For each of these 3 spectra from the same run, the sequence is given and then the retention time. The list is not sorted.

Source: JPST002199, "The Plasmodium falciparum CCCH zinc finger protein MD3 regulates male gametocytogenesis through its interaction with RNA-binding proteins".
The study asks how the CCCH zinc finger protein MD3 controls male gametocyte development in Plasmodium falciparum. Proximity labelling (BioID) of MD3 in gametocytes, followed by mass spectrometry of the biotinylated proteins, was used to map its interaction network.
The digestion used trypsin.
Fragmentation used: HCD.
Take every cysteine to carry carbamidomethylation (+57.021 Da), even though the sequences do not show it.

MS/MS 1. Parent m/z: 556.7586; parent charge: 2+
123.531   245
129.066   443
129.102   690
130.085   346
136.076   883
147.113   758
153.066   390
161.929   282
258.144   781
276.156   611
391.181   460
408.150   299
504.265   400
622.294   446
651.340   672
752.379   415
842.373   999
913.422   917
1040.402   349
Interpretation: EGSSTFLDEK
Assignment confidence: high
Fragment ions: 258.144 -> y2-H2O | 147.113 -> y1 | 129.102 -> y1-H2O | 651.340 -> y5 | 276.156 -> y2 | 391.181 -> y3 | 752.379 -> y6 | 504.265 -> y4 | 130.085 -> y1-NH3
Elution time: 23.0 minutes

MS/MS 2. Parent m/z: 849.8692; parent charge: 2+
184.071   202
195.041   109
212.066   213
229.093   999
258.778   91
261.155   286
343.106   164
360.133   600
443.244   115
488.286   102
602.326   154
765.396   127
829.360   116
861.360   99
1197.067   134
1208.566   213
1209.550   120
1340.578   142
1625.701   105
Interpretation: NNMMNNNTYNNINK
Assignment confidence: high
Fragment ions: 229.093 -> b2 | 360.133 -> b3 | 261.155 -> y2 | 212.066 -> b2-NH3 | 1208.566 -> y10 | 343.106 -> b3-NH3 | 602.326 -> y5 | 765.396 -> y6 | 488.286 -> y4
Elution time: 20.8 minutes

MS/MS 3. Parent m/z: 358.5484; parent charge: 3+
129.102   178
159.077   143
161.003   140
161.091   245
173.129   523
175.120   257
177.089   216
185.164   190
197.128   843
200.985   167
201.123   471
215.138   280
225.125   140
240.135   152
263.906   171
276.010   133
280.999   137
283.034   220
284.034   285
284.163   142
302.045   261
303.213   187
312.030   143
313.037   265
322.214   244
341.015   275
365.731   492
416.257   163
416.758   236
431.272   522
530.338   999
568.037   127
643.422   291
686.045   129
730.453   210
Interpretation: ELTSLVQKR
Assignment confidence: high
Fragment ions: 530.338 -> y4 | 431.272 -> y3 | 365.731 -> y6++ | 643.422 -> y5 | 215.138 -> a2 | 175.120 -> y1 | 322.214 -> y5++ | 730.453 -> y6 | 303.213 -> y2 | 416.257 -> y7++ | 225.125 -> b2-H2O
Elution time: 21.7 minutes